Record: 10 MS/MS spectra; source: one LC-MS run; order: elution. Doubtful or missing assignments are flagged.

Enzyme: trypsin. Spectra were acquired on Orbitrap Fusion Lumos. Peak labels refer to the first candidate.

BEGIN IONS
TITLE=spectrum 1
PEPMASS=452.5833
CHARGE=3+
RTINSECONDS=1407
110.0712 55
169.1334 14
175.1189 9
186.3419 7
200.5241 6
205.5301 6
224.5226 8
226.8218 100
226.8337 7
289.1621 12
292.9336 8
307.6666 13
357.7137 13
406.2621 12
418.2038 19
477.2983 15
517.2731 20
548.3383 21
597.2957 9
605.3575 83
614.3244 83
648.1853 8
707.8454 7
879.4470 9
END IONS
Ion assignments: y1 175.12, y3 289.16, y4 418.20, y5 517.27, y6 614.32, y6^2+ 307.67, y9 879.45, b1 406.26, b2 477.30, b3 548.34, b4 605.36, y6-NH3 597.30, Imm-H 110.07
Match: (tmtpro)-TAAGHPVEGGR
Conf.: very high, 99%
Backbone bonds with an ion: 9 of 10

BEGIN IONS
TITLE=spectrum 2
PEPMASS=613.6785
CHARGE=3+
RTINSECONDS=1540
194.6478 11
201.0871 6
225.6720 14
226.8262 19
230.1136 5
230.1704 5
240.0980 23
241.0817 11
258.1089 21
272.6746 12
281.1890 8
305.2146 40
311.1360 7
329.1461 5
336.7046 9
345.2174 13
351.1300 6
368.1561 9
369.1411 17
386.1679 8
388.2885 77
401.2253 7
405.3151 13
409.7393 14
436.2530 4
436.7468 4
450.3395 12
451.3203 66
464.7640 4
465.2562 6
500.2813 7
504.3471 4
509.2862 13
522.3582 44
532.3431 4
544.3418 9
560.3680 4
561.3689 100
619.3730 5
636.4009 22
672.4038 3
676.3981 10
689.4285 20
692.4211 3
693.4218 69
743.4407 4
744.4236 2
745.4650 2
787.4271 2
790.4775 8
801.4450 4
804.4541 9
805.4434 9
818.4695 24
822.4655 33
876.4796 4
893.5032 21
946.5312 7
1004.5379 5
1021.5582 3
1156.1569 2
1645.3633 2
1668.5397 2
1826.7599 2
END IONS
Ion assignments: y1 451.32, y2 522.36, y3 636.40, y4 693.42, y5 822.47, y6 893.50, y7 1021.56, b2 561.37, b2^2+ 281.19, b3 689.43, b3^2+ 345.22, b4 818.47, b4^2+ 409.74, b5 946.53, b6^2+ 509.29, y2-H2O 504.35, y3-NH3 619.37, y4-NH3 676.40, y5-H2O 804.45, y5-NH3 805.44, y6-NH3 876.48, y7-NH3 1004.54, b2-NH3 544.34, b2-NH3^2+ 272.67, b3-NH3 672.40, b3-NH3^2+ 336.70, b4-NH3 801.45, b4-NH3^2+ 401.23, b5-H2O^2+ 464.76, b5-NH3^2+ 465.26, b6-H2O^2+ 500.28, a1 405.32, a4 790.48, AE internal 201.09, QE-CO internal 230.11, QE-H2O internal 240.10, QE internal 258.11, EQA-H2O internal 311.14, EQA internal 329.15, QQE-H2O internal 368.16, QQE internal 386.17, whole tag 305.21
Match: (tmtpro)-KQQEQAEGNAK(tmtpro)
Conf.: high, 90%
Competing matches: K(tmtpro)QQEQAEGNAK(tmtpro) (very low, 10%)
The fragments leave the site open.
Backbone bonds with an ion: 9 of 10
Protein match: Peptidyl-prolyl cis-trans isomerase (fkpA, Q6MK44)

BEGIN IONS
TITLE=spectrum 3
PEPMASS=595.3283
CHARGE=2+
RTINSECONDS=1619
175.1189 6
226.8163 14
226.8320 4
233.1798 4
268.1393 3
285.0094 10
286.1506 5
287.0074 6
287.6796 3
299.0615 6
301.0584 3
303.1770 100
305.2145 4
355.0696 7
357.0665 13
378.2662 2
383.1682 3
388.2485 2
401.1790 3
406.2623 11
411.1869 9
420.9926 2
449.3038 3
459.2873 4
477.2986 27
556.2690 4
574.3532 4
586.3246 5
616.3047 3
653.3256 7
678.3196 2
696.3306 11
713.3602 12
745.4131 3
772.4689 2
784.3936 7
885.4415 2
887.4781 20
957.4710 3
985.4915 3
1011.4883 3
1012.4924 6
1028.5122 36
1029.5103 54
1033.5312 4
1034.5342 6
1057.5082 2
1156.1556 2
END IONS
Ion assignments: y1 175.12, y2 303.18, y5 616.30, y6 713.36, y7 784.39, b1 406.26, b2 477.30, b3 574.35, b6 887.48, y2-NH3 286.15, y3-NH3 401.18, y6-NH3 696.33, b2-H2O 459.29, a1 378.27, a2 449.30, prec-H2O^2+ 586.32, PPTN(deam) internal 411.19, whole tag 305.21
Match: (tmtpro)-TAPPTN(deam)QR
Conf.: very high, 99%
Backbone bonds with an ion: 5 of 7
Protein match: Uncharacterized protein (Bd2738, Q6MJN4)

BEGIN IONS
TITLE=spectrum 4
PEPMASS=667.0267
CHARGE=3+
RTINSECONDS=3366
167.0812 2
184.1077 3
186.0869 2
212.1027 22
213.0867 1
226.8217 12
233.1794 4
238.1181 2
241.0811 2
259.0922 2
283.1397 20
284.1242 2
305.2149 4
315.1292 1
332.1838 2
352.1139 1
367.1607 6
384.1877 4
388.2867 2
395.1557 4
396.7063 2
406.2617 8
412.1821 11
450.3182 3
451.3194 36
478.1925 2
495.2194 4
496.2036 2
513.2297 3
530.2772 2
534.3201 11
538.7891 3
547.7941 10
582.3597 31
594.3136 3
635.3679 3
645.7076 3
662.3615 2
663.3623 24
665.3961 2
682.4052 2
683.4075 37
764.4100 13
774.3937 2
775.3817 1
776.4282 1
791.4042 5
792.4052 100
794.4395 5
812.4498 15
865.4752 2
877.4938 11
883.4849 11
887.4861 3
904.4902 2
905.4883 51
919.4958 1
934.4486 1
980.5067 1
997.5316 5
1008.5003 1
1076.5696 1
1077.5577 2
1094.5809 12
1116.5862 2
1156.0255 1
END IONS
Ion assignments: y1 451.32, y2 582.36, y3 683.41, y4 812.45, y5 883.48, y6 997.53, y7 1094.58, y7^2+ 547.79, b1 406.26, b2 534.32, b3 663.36, b4 792.41, b5 905.49, b7 1116.59, y3-H2O 665.40, y4-H2O 794.44, y5-H2O 865.48, y6-NH3 980.51, y7-H2O 1076.57, y7-NH3 1077.56, y7-H2O^2+ 538.79, b4-H2O 774.39, b4-NH3 775.38, b5-H2O 887.49, a3 635.37, a4 764.41, a5 877.49, PN-CO internal 184.11, NA internal 186.09, PN internal 212.10, Q(deam)E-H2O internal 241.08, Q(deam)E internal 259.09, PNA internal 283.14, NAE internal 315.13, PNAE internal 412.18, PNAET internal 513.23, whole tag 305.21
Match: (tmtpro)-TQQ(deam)EIPNAETMK(tmtpro)
Conf.: high, 95%
Backbone bonds with an ion: 11 of 11

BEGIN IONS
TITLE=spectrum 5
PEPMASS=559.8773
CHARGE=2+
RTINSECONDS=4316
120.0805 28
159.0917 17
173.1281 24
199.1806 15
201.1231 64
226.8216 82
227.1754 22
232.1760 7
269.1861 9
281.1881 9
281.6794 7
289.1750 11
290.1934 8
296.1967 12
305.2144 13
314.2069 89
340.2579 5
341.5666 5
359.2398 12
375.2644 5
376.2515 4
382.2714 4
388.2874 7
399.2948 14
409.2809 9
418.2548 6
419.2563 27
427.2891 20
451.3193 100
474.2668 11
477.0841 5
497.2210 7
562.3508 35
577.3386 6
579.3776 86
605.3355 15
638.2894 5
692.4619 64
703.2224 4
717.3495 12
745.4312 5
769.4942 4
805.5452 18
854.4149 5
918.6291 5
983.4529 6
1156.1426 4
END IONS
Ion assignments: y1 451.32, y2 579.38, y3 692.46, y4 805.55, y5 918.63, b2 201.12, b3 314.21, b4 427.29, y2-NH3 562.35, b3-H2O 296.20, b4-H2O 409.28, a2 173.13, a4 399.29, LL-CO internal 199.18, LL internal 227.18, LLL internal 340.26, whole tag 305.21
Match: SLLLLQK(tmtpro)
Conf.: very high, 99%
Backbone bonds with an ion: 5 of 6

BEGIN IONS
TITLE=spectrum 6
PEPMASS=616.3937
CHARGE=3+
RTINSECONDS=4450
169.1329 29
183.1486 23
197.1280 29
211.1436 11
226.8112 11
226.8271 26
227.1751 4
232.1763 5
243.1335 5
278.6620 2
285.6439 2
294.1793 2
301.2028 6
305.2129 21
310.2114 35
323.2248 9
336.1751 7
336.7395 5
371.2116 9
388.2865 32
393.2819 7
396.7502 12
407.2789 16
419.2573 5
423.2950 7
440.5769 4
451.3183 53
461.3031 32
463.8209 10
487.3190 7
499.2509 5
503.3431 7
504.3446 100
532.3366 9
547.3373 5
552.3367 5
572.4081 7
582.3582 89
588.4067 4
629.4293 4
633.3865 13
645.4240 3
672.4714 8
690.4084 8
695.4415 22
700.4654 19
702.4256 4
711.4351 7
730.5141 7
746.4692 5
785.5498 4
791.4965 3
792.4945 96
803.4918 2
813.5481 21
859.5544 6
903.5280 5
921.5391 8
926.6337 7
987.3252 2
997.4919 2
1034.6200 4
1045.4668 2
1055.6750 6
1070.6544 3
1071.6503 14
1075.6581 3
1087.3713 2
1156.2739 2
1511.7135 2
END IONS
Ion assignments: y1 451.32, y2 582.36, y3 695.44, y4 792.49, y4^2+ 396.75, y5 921.54, y6 1034.62, b2 504.34, b3^2+ 301.20, b4 700.47, b5 813.55, b5^2+ 407.28, b6 926.63, b6^2+ 463.82, b7 1055.68, y5-H2O 903.53, b2-NH3 487.32, a4 672.47, a5 785.55, PV-CO internal 169.13, PI-CO internal 183.15, PV internal 197.13, PI internal 211.14, LL internal 227.18, LE internal 243.13, PVL internal 310.21, PVLL internal 423.30, PVLLE internal 552.34, K(tmtpro)PV internal 629.43, whole tag 305.21
Match: AK(tmtpro)PVLLEPIMK(tmtpro)
Conf.: very high, 99%
Backbone bonds with an ion: 9 of 10

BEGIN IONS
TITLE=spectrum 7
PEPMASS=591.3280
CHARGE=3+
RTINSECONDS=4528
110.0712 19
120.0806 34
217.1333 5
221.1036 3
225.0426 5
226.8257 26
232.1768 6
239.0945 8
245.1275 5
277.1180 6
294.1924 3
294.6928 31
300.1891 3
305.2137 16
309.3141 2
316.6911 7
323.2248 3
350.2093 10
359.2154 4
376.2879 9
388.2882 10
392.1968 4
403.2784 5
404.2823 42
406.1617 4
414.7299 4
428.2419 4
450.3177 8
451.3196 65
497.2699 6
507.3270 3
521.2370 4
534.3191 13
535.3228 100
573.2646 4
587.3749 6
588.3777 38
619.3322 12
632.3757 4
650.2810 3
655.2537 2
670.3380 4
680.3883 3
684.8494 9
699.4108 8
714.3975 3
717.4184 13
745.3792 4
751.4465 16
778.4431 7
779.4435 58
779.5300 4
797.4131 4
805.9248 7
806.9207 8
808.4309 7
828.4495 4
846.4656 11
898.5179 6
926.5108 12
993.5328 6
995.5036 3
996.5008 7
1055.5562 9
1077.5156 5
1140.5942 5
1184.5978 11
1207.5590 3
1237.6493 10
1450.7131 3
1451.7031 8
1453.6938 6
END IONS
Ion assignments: y1 451.32, y2 588.38, y2^2+ 294.69, y3 717.42, y3^2+ 359.22, y4 846.47, y5 993.53, y5^2+ 497.27, y6 1140.59, y7 1237.65, y7^2+ 619.33, y8^2+ 684.85, b1 404.28, b2 535.32, b3 632.38, b4 779.44, b5 926.51, b6 1055.56, b7 1184.60, y3-H2O 699.41, y4-H2O 828.45, y4-H2O^2+ 414.73, a1 376.29, a2 507.33, a4 751.45, a5 898.52, PF-CO internal 217.13, PF internal 245.13, FE internal 277.12, PFF internal 392.20, FEQ(deam) internal 406.16, PFFE internal 521.24, PFFEQ(deam) internal 650.28, Imm-H 110.07, Imm-F 120.08, whole tag 305.21
Match: (tmtpro)-VMPFFEQ(deam)HK(tmtpro)
Conf.: very high, 99%
Backbone bonds with an ion: 8 of 8

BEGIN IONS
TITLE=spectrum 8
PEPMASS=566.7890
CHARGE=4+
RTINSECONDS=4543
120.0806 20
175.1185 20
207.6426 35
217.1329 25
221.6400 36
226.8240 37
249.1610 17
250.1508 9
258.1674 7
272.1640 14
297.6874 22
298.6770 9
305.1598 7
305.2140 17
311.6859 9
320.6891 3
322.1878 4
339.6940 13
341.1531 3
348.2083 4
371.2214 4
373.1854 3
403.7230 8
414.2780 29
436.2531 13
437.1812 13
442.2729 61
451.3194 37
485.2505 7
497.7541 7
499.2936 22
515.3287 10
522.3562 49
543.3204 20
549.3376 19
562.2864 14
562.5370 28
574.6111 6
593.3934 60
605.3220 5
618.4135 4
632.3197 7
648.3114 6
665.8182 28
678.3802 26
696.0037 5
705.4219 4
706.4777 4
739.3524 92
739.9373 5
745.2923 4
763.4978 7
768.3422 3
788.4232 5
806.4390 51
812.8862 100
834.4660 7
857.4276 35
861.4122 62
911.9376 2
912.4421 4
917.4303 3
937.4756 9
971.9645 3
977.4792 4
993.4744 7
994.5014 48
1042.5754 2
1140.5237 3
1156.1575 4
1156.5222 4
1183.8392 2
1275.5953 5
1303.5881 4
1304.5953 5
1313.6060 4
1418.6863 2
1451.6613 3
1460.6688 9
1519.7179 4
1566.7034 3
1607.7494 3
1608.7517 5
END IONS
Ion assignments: y1 175.12, y2 322.19, y3 485.25, y4 632.32, y6 857.43, y10^2+ 665.82, y11^2+ 739.35, y12^2+ 812.89, y13^2+ 861.41, y13^3+ 574.61, y14^2+ 911.94, b1 442.27, b1^2+ 221.64, b2 543.32, b2^2+ 272.16, b3^2+ 320.69, y2-NH3 305.16, y10-NH3 1313.61, y11-NH3 1460.67, y12-NH3 1607.75, b3-H2O^2+ 311.69, a1 414.28, a2 515.33, prec-H2O^4+ 562.29, prec-NH3^4+ 562.54, PQF internal 373.19, Imm-F 120.08, whole tag 305.21, y14^2+ 13C 912.44, y12-NH3 13C 1608.75
Match: (tmtpro)-HTPFFN(-nh3)GYRPQFYFR
Conf.: moderate, 70%

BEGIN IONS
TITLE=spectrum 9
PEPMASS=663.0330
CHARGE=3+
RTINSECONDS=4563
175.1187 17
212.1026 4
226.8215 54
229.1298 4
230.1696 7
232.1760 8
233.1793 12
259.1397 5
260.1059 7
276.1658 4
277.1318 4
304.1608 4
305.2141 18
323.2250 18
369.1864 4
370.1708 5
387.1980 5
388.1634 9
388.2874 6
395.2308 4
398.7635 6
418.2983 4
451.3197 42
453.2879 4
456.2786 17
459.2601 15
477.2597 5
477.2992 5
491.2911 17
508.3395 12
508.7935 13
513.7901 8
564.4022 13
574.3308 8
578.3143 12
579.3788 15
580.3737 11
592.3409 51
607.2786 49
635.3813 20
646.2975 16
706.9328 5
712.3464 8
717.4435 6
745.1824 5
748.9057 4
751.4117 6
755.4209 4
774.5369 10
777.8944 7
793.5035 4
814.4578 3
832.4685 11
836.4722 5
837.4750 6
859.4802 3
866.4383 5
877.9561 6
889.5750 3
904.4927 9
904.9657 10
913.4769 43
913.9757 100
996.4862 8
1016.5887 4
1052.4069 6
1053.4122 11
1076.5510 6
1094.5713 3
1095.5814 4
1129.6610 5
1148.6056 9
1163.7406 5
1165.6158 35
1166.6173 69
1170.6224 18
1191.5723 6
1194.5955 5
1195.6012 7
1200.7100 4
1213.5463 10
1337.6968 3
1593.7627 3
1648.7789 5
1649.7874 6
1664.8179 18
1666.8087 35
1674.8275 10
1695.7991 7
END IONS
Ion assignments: y1 451.32, y2 564.40, y4 774.54, y5^2+ 456.28, y6^2+ 513.79, y7^2+ 578.31, y10^2+ 748.91, b4 717.44, b5 832.47, b7 1076.55, b8 1213.55, b5-H2O 814.46, whole tag 305.21
Match: (tmtpro)-GEIIDEDDLPIK(tmtpro) with a sodium ion in place of a proton (+21.982 Da) (unlocalised)
Conf.: low, 40%

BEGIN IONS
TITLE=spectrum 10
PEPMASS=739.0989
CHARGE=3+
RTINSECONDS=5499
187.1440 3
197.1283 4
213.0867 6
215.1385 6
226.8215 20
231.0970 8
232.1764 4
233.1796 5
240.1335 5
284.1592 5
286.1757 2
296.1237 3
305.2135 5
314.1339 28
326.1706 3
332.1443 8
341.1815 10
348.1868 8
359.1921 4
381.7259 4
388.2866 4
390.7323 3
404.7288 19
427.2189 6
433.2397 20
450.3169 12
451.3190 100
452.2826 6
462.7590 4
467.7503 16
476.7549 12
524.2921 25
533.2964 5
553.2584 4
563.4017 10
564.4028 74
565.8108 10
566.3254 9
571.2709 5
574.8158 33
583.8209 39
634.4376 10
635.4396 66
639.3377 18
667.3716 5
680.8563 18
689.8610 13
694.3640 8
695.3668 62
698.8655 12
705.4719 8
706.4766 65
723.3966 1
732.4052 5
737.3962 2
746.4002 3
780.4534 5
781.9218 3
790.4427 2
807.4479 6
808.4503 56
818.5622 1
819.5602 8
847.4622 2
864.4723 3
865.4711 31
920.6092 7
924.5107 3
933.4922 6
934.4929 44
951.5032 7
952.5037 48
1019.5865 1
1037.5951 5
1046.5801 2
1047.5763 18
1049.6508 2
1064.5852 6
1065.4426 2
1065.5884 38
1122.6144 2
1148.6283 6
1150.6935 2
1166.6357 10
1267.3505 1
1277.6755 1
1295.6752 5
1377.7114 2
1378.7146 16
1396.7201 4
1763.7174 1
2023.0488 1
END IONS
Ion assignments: y1 451.32, y2 564.40, y3 635.44, y4 706.48, y5 819.56, y6 920.61, y7 1049.65, y8 1150.69, b1 452.28, b2 566.33, b3 695.37, b4 808.45, b5 865.47, b6 952.50, b7 1065.59, b8 1166.64, b9 1295.68, b10 1396.72, b4-H2O 790.44, b5-H2O 847.46, b6-H2O 934.49, b7-H2O 1047.58, b8-H2O 1148.63, b9-H2O 1277.68, b10-H2O 1378.71, a3 667.37, a4 780.45, a6 924.51, a7 1037.60, LT-CO internal 187.14, LT-H2O internal 197.13, TE-H2O internal 213.09, LT internal 215.14, TE internal 231.10, TLA internal 286.18, TET-H2O internal 314.13, TET internal 332.14, GSLT internal 359.19, whole tag 305.21
Match: (tmtpro)-FNQ(deam)IGSLTETLAAIK(tmtpro)
Conf.: high, 90%
Competing matches: (tmtpro)-FN(deam)QIGSLTETLAAIK(tmtpro) (very low, 10%)
The fragments leave the site open.
Backbone bonds with an ion: 14 of 14